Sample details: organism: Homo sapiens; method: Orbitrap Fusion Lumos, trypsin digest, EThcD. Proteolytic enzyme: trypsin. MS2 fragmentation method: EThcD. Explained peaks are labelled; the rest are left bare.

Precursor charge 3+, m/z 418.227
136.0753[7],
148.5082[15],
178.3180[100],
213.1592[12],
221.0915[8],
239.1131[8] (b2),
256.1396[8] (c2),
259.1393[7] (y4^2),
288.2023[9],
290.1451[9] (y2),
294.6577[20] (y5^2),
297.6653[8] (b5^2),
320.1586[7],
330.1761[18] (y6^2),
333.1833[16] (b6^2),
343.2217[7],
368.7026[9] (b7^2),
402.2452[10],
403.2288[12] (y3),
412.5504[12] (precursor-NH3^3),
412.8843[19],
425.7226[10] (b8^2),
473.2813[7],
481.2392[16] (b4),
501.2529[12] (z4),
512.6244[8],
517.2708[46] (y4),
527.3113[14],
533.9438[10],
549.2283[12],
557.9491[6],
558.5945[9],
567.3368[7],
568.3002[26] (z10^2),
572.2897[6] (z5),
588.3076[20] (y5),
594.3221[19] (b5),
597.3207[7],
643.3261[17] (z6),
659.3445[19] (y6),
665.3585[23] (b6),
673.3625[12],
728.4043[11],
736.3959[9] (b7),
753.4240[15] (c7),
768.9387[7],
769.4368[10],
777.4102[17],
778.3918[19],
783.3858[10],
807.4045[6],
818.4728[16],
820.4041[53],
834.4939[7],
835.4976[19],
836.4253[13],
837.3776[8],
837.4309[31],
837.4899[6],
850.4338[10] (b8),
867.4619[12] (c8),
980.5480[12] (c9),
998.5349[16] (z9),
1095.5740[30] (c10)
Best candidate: THEIIAANLDR, confident
Elemental formula: C53H89N17O18 | Calculated mass: 1251.6571 Da | Intensity explained: 46% | Cleavages seen: 9 of 10 | Order taken from the database: E3-I4